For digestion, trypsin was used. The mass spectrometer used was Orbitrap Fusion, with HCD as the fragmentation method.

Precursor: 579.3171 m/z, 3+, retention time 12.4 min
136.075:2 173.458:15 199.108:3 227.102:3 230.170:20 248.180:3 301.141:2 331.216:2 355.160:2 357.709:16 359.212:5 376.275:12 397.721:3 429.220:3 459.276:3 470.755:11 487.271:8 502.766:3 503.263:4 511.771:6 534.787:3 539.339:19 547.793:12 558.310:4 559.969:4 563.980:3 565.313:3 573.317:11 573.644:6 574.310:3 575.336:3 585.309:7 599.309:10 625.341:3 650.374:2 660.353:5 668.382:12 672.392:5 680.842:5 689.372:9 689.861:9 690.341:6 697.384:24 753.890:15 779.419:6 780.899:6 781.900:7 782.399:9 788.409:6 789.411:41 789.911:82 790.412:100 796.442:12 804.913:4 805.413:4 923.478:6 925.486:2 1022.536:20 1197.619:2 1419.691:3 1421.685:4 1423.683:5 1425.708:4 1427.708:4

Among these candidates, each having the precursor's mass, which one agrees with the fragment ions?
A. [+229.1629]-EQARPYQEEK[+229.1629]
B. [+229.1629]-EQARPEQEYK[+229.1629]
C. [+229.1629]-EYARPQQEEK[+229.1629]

B; [+229.1629]-EQARPEQEYK[+229.1629]. A count of matched b and y ions gives 11 for A, 18 for B and 4 for C.

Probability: 99%
Explained peaks:
- 376.275: y1
- 539.339: y2
- 668.382: y3
- 796.442: y4
- 925.486: y5
- 1022.536: y6
- 511.771: y6^2+
- 625.341: y8^2+
- 689.372: y9^2+
- 359.212: b1
- 487.271: b2
- 558.310: b3
- 357.709: b4^2+
- 470.755: b6^2+
- 534.787: b7^2+
- 1197.619: b8
- 599.309: b8^2+
- 680.842: b9^2+
- 650.374: y3-H2O
- 779.419: y4-NH3
- 502.766: y6-H2O^2+
- 503.263: y6-NH3^2+
- 697.384: b4-NH3
- 397.721: b5-NH3^2+
- 923.478: b6-NH3
- 331.216: a1
- 459.276: a2
- 573.317: parent-H2O^3+
- 573.644: parent-NH3^3+
- 355.160: internal PEQ
- 136.075: Imm-Y
- 230.170: intact tag